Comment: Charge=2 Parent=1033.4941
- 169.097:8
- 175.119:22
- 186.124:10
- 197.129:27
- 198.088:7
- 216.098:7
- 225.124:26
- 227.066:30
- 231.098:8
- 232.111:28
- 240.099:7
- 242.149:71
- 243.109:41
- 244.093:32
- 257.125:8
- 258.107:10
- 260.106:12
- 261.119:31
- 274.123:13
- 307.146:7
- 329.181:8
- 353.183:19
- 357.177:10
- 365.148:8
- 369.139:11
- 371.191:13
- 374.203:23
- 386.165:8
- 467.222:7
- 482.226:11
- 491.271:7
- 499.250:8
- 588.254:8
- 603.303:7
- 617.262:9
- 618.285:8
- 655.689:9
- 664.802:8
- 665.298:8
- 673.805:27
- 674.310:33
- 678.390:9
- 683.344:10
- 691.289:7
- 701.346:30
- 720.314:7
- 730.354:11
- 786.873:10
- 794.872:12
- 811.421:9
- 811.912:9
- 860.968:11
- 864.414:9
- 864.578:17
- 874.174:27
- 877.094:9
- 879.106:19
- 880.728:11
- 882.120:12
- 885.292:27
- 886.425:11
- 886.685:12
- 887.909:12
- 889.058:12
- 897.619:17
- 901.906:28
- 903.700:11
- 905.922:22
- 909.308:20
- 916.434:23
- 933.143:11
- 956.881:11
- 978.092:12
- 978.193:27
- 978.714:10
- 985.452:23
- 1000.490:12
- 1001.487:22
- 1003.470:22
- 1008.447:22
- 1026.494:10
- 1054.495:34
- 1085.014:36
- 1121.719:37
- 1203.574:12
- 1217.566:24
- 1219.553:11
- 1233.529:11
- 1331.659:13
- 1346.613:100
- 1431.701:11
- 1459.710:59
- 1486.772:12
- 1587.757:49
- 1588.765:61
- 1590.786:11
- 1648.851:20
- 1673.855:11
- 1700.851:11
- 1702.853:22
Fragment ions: {"y3": 365.148, "b2": 231.098, "b5": 588.254, "b6": 701.346, "b8": 916.434, "b9": 1003.470, "b11": 1203.574, "b12": 1331.659, "b13": 1459.710, "b13(2+)": 730.354, "b14": 1588.765, "b14(2+)": 794.872, "y15-H2O": 1702.853, "b6-H2O": 683.344, "b9-H2O": 985.452, "a13": 1431.701}
Proposed peptide: TEDNKLSQSSIQQELC(cam)VS (99%)
Mods: carbamidomethylation on C16 | Error: +5.0 ppm | Bonds covered: 10 of 17 | Protein: Zinc finger CCCH domain-containing protein 13 (ZC3H13, Q5T200) | Position in protein: 1651-1668 | Protein's organism: Homo sapiens | Measured neutral mass: 2064.974 Da

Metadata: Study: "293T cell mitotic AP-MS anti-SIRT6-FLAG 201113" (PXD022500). The biological source of the sample is Homo sapiens. The sample: strain: HEK293T; material: cells; treatment: paclitaxel (mitotic arrest); time: mitosis; medium: DMEM with 10% fetal bovine serum; extract: anti-FLAG immunoprecipitation, in-gel digest. The protease here was trypsin. The peptide ions were fragmented by HCD; the mass spectrometer was Q Exactive HF.